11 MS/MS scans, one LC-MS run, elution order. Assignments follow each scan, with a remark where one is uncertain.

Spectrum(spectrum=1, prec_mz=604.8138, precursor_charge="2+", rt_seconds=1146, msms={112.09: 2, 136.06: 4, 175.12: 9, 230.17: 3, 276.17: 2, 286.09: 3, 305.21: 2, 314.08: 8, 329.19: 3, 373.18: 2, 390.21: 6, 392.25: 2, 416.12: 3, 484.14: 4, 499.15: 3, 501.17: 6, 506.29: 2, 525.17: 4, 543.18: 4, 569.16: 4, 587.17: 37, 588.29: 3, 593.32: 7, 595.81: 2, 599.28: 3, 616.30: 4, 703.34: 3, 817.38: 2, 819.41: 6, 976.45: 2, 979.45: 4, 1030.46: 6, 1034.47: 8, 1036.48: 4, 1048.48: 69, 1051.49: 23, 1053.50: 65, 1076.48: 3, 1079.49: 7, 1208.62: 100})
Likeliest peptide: [+304.2071]-SNSPENTR, high
Monoisotopic mass: 1207.6118 Da
Precursor error: +1.1 ppm
Share of listed intensity explained: 36%
Assignments:
  112.09 R-17 immonium
  175.12 y1
  276.17 y2
  305.21 whole tag
  373.18 y3-17
  390.21 y3
  392.25 b1
  506.29 b2
  593.32 b3
  595.81 prec-18^2
  599.28 y5-17
  616.30 y5
  703.34 y6
  817.38 y7
  819.41 b5
  1208.62 prec

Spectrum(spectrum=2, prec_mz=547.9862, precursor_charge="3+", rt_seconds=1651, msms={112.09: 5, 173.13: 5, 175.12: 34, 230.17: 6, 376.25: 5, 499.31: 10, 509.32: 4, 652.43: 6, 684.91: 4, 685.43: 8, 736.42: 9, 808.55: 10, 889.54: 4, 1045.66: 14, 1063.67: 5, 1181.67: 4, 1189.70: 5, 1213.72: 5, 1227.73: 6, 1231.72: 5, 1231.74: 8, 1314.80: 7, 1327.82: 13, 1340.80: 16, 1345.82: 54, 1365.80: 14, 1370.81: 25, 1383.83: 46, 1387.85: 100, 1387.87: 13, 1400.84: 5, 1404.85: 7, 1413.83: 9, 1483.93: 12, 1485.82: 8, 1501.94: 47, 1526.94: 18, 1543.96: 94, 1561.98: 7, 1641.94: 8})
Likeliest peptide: [+304.2071]-AK[+304.2071]PAS[+79.9663]PARR, high
Monoisotopic mass: 1640.9373 Da
Precursor error: -0.3 ppm
Share of listed intensity explained: 15%
Assignments:
  112.09 R-17 immonium
  175.12 y1
  376.25 b1
  499.31 y4
  685.43 b8-98^2
  736.42 y7-98
  808.55 b2
  1045.66 b5-98
  1641.94 prec

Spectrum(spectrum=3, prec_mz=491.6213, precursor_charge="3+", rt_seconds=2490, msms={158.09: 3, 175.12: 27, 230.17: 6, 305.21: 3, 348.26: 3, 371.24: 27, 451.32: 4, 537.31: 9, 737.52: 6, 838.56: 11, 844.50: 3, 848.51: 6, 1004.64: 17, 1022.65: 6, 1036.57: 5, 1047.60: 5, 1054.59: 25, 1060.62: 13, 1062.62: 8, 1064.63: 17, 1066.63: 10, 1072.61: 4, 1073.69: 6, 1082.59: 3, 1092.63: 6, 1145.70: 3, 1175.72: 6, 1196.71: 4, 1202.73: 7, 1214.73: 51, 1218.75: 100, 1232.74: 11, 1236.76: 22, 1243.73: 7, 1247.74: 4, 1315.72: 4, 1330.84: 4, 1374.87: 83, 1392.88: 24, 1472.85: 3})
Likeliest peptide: [+304.2071]-K[+304.2071]TPS[+79.9663]PVR, high
Monoisotopic mass: 1471.8409 Da
Precursor error: +0.8 ppm
Share of listed intensity explained: 19%
Assignments:
  158.09 y1-17
  175.12 y1
  305.21 whole tag
  371.24 y3
  537.31 y5-98
  737.52 b1
  838.56 b2
  1004.64 b4-98
  1472.85 prec

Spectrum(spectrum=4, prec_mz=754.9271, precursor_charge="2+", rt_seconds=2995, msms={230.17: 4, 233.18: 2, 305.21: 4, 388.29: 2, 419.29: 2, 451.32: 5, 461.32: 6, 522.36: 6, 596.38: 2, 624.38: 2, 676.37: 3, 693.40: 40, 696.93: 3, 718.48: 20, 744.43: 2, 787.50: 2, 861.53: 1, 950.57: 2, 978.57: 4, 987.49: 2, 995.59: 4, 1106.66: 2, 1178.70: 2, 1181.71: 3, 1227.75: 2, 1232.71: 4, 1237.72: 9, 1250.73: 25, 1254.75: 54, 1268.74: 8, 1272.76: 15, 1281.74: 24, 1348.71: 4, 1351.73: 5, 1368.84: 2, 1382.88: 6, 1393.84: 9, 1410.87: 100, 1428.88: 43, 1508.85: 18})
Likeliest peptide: [+304.2071]-RYS[+79.9663]PVAK[+304.2071], very high
Monoisotopic mass: 1507.8409 Da
Precursor error: -0.8 ppm
Share of listed intensity explained: 24%
Assignments:
  305.21 whole tag
  451.32 y1
  461.32 b1
  522.36 y2
  596.38 a2
  624.38 b2
  693.40 b3-98
  718.48 y4
  787.50 y5-98
  950.57 y6-98
  987.49 b5
  1508.85 prec

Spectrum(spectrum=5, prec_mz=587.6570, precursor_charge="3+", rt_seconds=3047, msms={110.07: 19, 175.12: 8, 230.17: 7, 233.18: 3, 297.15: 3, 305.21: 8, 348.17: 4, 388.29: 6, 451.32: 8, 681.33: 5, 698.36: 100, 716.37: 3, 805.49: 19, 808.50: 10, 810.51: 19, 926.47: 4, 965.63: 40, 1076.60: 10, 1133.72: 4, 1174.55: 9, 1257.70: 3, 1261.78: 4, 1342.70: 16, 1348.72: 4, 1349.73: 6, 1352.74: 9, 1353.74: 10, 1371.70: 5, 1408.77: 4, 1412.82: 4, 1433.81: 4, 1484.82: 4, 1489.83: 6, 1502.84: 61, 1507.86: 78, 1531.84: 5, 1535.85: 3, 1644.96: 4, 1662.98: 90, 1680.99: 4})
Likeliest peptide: [+304.2071]-K[+304.2071]LDPAQS[+79.9663]ASR, moderate; [+304.2071]-K[+304.2071]LDPAQSAS[+79.9663]R, very low
The fragments leave the site open.
Assignments for the first candidate:
  175.12 y1
  305.21 whole tag
  698.36 y7-98
  926.47 y9-98
  965.63 b3
  1133.72 b5
  1261.78 b6

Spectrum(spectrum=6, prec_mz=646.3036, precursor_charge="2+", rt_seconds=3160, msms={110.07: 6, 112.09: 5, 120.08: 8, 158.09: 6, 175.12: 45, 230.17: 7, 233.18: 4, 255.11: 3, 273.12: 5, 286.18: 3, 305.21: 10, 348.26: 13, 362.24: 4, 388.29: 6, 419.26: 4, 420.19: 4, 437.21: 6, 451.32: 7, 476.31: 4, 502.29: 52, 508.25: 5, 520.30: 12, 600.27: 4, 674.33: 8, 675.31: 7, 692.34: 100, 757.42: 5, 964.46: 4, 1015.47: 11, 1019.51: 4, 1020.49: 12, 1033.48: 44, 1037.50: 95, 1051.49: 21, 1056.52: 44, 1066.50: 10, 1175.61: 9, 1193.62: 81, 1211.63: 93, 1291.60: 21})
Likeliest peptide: [+304.2071]-GGT[+79.9663]PSAFDR, very high
Monoisotopic mass: 1290.5930 Da
Precursor error: -0.3 ppm
Share of listed intensity explained: 38%
Assignments:
  112.09 R-17 immonium
  120.08 F immonium
  158.09 y1-17
  175.12 y1
  273.12 y2-17
  305.21 whole tag
  362.24 b1
  419.26 b2
  420.19 y3-17
  437.21 y3
  502.29 b3-98
  508.25 y4
  600.27 b3
  674.33 y6-18
  675.31 y6-17
  692.34 y6
  757.42 b6-98
  1019.51 b8-98
  1291.60 prec

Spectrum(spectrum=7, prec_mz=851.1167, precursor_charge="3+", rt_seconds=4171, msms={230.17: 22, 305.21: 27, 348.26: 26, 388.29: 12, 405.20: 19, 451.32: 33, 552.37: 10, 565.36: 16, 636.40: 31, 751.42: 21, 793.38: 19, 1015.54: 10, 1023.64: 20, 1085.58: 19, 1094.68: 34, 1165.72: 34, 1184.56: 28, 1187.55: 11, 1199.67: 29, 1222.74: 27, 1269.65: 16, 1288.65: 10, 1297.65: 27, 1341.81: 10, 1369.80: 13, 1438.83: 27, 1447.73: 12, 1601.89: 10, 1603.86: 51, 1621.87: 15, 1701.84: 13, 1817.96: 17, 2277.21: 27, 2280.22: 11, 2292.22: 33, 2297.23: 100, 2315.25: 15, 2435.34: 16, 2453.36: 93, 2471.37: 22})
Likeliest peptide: [+304.2071]-K[+304.2071]TGQAAGFS[+79.9663]YTDANK[+304.2071], very high
Monoisotopic mass: 2550.3301 Da
Precursor error: -0.7 ppm
Share of listed intensity explained: 34%
Assignments:
  305.21 whole tag
  451.32 y1
  565.36 y2
  636.40 y3
  751.42 y4
  1015.54 y6
  1023.64 b4
  1094.68 b5
  1165.72 b6
  1222.74 b7
  1288.65 y9-98
  1341.81 a8
  1369.80 b8
  1438.83 b9-98
  1601.89 b10-98
  1817.96 b12-98

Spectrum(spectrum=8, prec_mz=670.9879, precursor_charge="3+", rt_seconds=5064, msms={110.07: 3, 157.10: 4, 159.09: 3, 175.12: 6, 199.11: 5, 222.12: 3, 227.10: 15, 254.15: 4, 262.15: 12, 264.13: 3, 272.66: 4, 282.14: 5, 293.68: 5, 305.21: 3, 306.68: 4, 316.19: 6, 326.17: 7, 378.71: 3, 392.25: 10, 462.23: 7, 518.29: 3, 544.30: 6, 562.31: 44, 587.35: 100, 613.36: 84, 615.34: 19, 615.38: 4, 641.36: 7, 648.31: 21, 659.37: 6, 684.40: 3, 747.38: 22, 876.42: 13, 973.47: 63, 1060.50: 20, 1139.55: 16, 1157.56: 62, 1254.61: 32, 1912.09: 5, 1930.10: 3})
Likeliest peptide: [+304.2071]-STS[+79.9663]PPPSPEVWAESR, high; [+304.2071]-ST[+79.9663]SPPPSPEVWAESR, very low
The fragments leave the site open.
Monoisotopic mass: 2009.9420 Da
Precursor error: -0.1 ppm
Share of listed intensity explained: 58%
Assignments for the first candidate:
  159.09 W immonium
  175.12 y1
  199.11 PE-28 internal
  227.10 PE internal
  262.15 y2
  264.13 PPS-18 internal
  282.14 PPS internal
  305.21 whole tag
  326.17 PEV internal
  392.25 b1
  462.23 y4
  562.31 b3-98
  648.31 y5
  659.37 b4-98
  747.38 y6
  876.42 y7
  973.47 y8
  1060.50 y9
  1139.55 y10-18
  1157.56 y10
  1254.61 y11

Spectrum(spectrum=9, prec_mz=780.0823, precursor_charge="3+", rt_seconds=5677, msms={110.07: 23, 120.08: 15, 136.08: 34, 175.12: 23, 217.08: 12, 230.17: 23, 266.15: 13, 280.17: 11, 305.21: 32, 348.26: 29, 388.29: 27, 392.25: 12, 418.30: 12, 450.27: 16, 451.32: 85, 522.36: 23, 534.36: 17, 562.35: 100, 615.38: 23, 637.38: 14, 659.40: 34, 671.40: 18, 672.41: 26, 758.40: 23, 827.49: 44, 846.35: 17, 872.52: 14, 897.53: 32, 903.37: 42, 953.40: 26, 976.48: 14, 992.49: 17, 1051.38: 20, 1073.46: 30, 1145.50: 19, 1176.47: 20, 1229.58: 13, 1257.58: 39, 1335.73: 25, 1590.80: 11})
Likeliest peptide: [+304.2071]-RS[+79.9663]TGDGDALPLSLGYK[+304.2071], low; [+304.2071]-RST[+79.9663]GDGDALPLSLGYK[+304.2071], very low
The fragments leave the site open.
Assignments for the first candidate:
  136.08 Y immonium
  305.21 whole tag
  451.32 y1
  671.40 y3
  1073.46 b7
  1229.58 a9
  1257.58 b9

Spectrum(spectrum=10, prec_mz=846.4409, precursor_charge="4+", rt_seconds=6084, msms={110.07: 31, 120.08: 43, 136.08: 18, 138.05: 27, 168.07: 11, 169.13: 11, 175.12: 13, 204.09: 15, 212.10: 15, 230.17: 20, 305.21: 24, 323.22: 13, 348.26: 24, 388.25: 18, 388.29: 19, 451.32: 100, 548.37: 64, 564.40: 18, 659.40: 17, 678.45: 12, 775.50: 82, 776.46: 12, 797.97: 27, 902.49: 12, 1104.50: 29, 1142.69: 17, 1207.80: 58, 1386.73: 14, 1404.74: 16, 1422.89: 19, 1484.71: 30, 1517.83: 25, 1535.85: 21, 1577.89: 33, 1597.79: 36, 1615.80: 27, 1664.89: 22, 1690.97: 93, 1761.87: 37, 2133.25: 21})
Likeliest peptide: [+304.2071]-K[+304.2071]YSS[+79.9663]C[+57.0215]STIFLDDSTVSQPNLK[+304.2071], very low; [+304.2071]-K[+304.2071]YS[+79.9663]SC[+57.0215]STIFLDDSTVSQPNLK[+304.2071], very low; [+304.2071]-K[+304.2071]YSSC[+57.0215]S[+79.9663]TIFLDDSTVSQPNLK[+304.2071], very low
The fragments leave the site open.
Assignments for the first candidate:
  120.08 F immonium
  136.08 Y immonium
  305.21 whole tag
  388.25 y4^2
  451.32 y1
  564.40 y2
  678.45 y3
  775.50 y4
  1404.74 b7-98
  1484.71 b7-18
  1517.83 b8-98
  1597.79 b8-18
  1615.80 b8
  1664.89 b9-98

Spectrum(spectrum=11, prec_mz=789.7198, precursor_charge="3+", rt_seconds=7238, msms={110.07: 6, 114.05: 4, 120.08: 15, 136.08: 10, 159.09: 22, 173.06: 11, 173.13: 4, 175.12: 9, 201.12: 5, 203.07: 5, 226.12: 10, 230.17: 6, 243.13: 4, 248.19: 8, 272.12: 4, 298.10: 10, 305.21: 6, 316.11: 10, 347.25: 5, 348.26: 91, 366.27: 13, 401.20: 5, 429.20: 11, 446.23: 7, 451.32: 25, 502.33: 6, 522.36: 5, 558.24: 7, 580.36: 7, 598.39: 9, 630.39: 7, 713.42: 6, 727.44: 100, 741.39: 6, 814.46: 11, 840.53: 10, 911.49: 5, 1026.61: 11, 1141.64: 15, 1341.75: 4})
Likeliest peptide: [+42.0106]-ASDLESS[+79.9663]LTSIDWLPQLTLR, very low; [+42.0106]-ASDLES[+79.9663]SLTSIDWLPQLTLR, very low; [+42.0106]-ASDLESSLT[+79.9663]SIDWLPQLTLR, very low; [+42.0106]-ASDLESSLTS[+79.9663]IDWLPQLTLR, very low
The fragments leave the site open.
Assignments for the first candidate:
  114.05 b1
  159.09 W immonium
  173.13 SI-28 internal
  175.12 y1
  201.12 SI internal
  203.07 SD internal
  226.12 PQ internal
  243.13 LE internal
  298.10 b3-18
  316.11 b3
  401.20 a4
  429.20 b4
  502.33 y4
  558.24 b5
  630.39 y5
  727.44 y6
  840.53 y7
  1026.61 y8
  1141.64 y9
  1341.75 y11

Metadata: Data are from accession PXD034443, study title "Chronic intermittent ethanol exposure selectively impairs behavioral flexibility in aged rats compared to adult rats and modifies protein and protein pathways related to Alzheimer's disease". The biological material was derived from Rattus norvegicus. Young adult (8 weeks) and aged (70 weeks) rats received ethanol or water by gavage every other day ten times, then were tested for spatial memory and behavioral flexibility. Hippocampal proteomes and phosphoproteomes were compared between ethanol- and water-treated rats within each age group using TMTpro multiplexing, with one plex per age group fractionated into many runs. For digestion, trypsin was used. Instrument of acquisition: Q Exactive HF.